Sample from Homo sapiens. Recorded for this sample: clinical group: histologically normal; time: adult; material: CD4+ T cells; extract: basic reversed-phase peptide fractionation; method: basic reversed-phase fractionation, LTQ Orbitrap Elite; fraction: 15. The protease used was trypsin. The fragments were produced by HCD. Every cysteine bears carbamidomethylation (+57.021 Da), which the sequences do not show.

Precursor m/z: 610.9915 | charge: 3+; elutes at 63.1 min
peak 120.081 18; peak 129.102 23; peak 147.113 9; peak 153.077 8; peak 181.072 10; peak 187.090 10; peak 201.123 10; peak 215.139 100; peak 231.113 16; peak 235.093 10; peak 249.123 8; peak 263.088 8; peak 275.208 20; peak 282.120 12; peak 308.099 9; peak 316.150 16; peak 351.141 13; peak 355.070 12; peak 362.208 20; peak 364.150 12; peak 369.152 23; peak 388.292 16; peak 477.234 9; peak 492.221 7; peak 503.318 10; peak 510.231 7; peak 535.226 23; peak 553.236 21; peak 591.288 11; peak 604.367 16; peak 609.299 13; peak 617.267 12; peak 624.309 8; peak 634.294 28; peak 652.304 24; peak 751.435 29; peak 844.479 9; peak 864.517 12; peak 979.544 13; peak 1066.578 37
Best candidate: (+43.01)-HTSPSVISDLFTDIKK - confident, 99%
Calculated monoisotopic mass: 1829.9523 Da
Matched intensity: 69%
Bonds covered: 14 of 15
Protein: Nesprin-2 (SYNE2, Q8WXH0)
Protein positions: 48-63
Taxon: Homo sapiens
Neutral mass: 1829.953 Da
Residues whose order the peaks leave open: P4-S5
Ion assignments: {"1066.578": "y9", "751.435": "y6", "634.294": "b6-H2O", "652.304": "b6", "129.102": "y1-H2O", "369.152": "b3", "535.226": "b5-H2O", "553.236": "b5", "362.208": "internal LFT", "275.208": "y2", "120.081": "F immonium", "231.113": "internal FT-H2O", "604.367": "y5", "316.150": "internal ISD", "388.292": "y3", "979.544": "y8", "351.141": "b3-H2O", "364.150": "internal FTD", "864.517": "y7", "282.120": "b2", "181.072": "b1", "503.318": "y4", "201.123": "internal IS", "147.113": "y1", "477.234": "internal DLFT", "153.077": "a1", "624.309": "a6", "249.123": "internal FT"}